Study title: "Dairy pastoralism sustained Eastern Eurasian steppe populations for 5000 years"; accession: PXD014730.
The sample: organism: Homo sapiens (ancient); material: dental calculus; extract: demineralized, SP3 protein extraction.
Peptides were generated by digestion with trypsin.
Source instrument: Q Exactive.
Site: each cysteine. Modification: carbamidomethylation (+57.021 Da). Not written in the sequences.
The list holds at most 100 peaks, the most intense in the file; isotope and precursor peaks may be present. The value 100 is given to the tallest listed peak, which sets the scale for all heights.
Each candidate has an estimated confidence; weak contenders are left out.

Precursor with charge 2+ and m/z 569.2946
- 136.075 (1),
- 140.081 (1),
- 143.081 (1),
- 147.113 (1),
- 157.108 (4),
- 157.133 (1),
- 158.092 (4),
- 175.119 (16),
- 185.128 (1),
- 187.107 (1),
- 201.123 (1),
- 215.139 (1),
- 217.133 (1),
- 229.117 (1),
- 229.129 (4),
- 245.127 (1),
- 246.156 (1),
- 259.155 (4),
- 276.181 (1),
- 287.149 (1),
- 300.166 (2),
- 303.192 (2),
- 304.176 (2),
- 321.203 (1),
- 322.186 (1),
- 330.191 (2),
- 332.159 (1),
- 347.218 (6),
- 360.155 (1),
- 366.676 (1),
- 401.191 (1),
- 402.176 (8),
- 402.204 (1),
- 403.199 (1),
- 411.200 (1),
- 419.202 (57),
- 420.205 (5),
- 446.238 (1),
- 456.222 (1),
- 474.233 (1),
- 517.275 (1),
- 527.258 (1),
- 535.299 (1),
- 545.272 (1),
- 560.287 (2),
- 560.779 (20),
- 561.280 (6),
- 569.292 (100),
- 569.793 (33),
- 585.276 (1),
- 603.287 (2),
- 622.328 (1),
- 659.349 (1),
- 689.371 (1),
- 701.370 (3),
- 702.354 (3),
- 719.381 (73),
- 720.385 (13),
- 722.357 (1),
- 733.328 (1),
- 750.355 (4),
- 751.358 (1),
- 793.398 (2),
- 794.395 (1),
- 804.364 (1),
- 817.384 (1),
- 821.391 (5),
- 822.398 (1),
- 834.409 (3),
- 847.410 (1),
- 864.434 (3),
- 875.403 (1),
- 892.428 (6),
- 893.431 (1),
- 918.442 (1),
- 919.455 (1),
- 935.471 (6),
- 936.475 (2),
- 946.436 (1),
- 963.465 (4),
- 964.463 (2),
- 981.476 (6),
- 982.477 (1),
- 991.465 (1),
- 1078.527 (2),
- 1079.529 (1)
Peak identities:
- y_1 +R, 175.119
- y_2 +A, 246.156
- y_5 +FAA, 535.299
- y_6 +S, 622.328
- y_7 +P, 719.381
- y_8 +D, 834.409
- y_9 +F, 981.476
- b_2 +RF, 304.176
- b_3 +D, 419.202
- b_5 +PS, 603.287
- b_6 +F, 750.355
- b_7 +A, 821.391
- b_7++, 411.200
- b_8 +A, 892.428
- b_9 +A, 963.465
- y_1-H2O, 157.108
- y_1-NH3, 158.092
- y_2-NH3, 229.129
- y_3-NH3, 300.166
- y_7-H2O, 701.370
- y_7-NH3, 702.354
- y_8-NH3, 817.384
- b_2-NH3, 287.149
- b_3-H2O, 401.191
- b_3-NH3, 402.176
- b_5-H2O, 585.276
- b_6-NH3, 733.328
- b_6-H2O++, 366.676
- b_7-NH3, 804.364
- b_8-NH3, 875.403
- b_9-NH3, 946.436
- a_2, 276.181
- a_6, 722.357
- a_7, 793.398
- a_8, 864.434
- a_9, 935.471
- precursor-H2O++, 560.287
- precursor-NH3++, 560.779
- precursor++, 569.292
- int. AA, 143.081
- int. PSF, 332.159
- int. FDP, 360.155
- int. PSFA, 403.199
- int. PSFAA, 474.233
- int. PSFAAA, 545.272
- b_3 isotope, 420.205
- precursor-NH3++ isotope, 561.280
- precursor++ isotope, 569.793
- y_7 isotope, 720.385
- b_6 isotope, 751.358
- a_7 isotope, 794.395
- b_7 isotope, 822.398
- b_8 isotope, 893.431
- a_9 isotope, 936.475
- b_9 isotope, 964.463
- y_9 isotope, 982.477
Candidate sequences:
1) RFDPSFAAAR (0.99)
Formula: C51H76N16O14
Calculated monoisotopic mass: 1136.5727 Da
Precursor mass error: +1.7 ppm
Matched intensity: 93%
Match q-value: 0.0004
Neutral mass: 1136.575 Da
Stretches of unproven order: none